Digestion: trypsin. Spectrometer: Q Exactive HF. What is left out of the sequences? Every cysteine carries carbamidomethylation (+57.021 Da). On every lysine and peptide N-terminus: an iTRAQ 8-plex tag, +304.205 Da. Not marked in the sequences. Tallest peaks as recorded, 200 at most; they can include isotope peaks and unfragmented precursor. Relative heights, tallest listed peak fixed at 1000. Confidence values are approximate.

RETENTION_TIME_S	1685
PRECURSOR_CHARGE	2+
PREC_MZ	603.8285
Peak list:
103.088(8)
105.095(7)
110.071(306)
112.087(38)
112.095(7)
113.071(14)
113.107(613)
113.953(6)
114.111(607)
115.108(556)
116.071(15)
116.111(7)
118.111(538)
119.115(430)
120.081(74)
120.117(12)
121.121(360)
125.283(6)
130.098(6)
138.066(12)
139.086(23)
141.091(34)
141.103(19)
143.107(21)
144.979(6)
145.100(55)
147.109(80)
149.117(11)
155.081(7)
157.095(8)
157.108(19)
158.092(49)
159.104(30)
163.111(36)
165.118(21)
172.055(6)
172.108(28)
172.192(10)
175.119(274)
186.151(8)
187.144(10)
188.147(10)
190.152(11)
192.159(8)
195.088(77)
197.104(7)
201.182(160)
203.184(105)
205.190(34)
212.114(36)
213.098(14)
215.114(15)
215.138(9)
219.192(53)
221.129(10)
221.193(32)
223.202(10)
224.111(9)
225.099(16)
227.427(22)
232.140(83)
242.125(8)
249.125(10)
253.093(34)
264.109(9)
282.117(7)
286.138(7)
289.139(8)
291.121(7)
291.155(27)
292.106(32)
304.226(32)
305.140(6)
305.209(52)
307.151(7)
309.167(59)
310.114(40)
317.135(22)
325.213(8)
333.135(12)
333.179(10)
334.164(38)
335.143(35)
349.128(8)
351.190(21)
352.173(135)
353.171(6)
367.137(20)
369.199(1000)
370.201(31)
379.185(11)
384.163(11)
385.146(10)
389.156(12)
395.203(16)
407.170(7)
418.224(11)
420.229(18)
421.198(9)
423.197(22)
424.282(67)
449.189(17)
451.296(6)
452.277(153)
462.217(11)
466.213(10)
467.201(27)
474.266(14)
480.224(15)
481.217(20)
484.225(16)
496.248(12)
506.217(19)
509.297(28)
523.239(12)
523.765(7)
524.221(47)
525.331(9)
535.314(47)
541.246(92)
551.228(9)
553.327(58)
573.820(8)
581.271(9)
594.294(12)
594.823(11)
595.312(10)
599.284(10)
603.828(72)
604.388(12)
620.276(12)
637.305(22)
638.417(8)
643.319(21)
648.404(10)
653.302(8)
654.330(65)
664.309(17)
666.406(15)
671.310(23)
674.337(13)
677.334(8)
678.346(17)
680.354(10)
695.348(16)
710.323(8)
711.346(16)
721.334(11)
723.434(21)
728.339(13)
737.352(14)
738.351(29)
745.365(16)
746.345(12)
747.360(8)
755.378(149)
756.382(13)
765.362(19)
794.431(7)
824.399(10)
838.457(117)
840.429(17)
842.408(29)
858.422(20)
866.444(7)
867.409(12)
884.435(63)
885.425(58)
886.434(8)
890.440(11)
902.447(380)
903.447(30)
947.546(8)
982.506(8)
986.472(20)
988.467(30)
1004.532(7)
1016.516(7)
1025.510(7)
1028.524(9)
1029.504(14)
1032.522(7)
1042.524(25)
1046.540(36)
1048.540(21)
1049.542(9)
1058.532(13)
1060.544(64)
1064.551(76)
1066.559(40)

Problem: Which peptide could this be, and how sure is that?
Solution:
1) FTIGDHGR, 99%

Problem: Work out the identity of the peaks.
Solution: y3 = 369.199, reporter ion = 113.107, reporter ion = 114.111, reporter ion = 115.108, reporter ion = 118.111, reporter ion = 119.115, reporter ion = 121.121, imm(H) = 110.071, y1 = 175.119, b1 = 452.277, y7 = 755.378, y3-NH3 = 352.173, b5 = 838.457, y5 = 541.246, y2 = 232.140, HG internal = 195.088, precursor^2 = 603.828, a1 = 424.282, y6 = 654.330, b2 = 553.327, y1-NH3 = 158.092, y5-NH3 = 524.221, b2-H2O = 535.314, GDH internal = 310.114, imm(R-NH3) = 112.087, DH internal = 253.093, y3 iso1 = 370.201, y7-NH3 = 738.351, y4-NH3 = 467.201, IGDH internal = 423.197, y6-NH3 = 637.305, y3-H2O = 351.190, b4 = 723.434, GDHG internal = 367.137, y1-H2O = 157.108, DH-CO internal = 225.099, y4 = 484.225, b3 = 666.406, y2-NH3 = 215.114, y7 iso1 = 756.382, reporter ion = 120.117, y5-H2O = 523.239, precursor-H2O^2 = 594.823, precursor-NH3^2 = 595.312, y4-H2O = 466.213, b3-H2O = 648.404, TI-CO internal = 187.144, TI internal = 215.138, a2 = 525.331, a3 = 638.417, IGD internal = 286.138, reporter ion = 116.111

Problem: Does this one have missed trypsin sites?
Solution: No, none.